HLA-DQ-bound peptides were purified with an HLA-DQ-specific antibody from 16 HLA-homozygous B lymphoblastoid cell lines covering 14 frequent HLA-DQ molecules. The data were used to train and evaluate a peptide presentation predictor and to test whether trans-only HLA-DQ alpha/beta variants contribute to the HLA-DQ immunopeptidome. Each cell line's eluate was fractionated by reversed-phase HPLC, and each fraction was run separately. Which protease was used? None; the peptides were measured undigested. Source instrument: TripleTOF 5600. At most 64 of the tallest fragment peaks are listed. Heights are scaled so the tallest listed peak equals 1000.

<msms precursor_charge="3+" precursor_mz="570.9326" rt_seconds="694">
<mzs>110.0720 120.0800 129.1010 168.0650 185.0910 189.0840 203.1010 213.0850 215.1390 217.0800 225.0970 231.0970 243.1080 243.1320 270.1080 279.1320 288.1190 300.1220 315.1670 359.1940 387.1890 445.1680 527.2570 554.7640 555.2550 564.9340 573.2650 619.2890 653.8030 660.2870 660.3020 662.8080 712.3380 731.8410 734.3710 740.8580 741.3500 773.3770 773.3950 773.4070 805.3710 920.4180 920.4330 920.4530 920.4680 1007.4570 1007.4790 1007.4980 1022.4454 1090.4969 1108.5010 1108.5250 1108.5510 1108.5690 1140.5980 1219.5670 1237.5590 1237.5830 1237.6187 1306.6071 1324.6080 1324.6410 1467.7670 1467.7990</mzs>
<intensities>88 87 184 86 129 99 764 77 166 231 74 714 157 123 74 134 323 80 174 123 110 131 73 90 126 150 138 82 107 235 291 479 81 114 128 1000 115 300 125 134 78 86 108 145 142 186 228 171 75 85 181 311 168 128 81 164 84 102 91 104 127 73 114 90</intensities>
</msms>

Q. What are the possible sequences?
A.
* TEGVSETSFLSKSDHS | 0.99

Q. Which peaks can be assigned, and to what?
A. 110.0720 -> H immonium | 120.0800 -> F immonium | 189.0840 -> TS internal | 203.1010 -> a2+ | 213.0850 -> b2-H2O+ | 217.0800 -> SE internal | 225.0970 -> y2-H2O+ | 231.0970 -> b2+ | 243.1080 -> y2+ | 270.1080 -> b3-H2O+ | 288.1190 -> b3+ | 359.1940 -> a4+ | 387.1890 -> b4+ | 445.1680 -> y4+ | 554.7640 -> y10++ | 555.2550 -> y5-H2O+ | 564.9340 -> parent-H2O+++ | 573.2650 -> y5+ | 619.2890 -> y11++ | 653.8030 -> y12-H2O++ | 660.3020 -> y6+ | 662.8080 -> y12++ | 712.3380 -> y13++ | 731.8410 -> y14-H2O++ | 740.8580 -> y14++ | 741.3500 -> y14++ isotope | 773.3770 -> y7+ | 805.3710 -> y15++ | 920.4180 -> b9-H2O+ | 920.4530 -> y8+ | 1007.4790 -> y9+ | 1090.4969 -> y10-H2O+ | 1108.5250 -> y10+ | 1219.5670 -> y11-H2O+ | 1237.5590 -> y11+ | 1306.6071 -> y12-H2O+ | 1324.6080 -> y12+

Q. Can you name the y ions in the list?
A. y2, y4, y5, y6, y7, y8, y9, y10, y11, y12, y13, y14 and y15.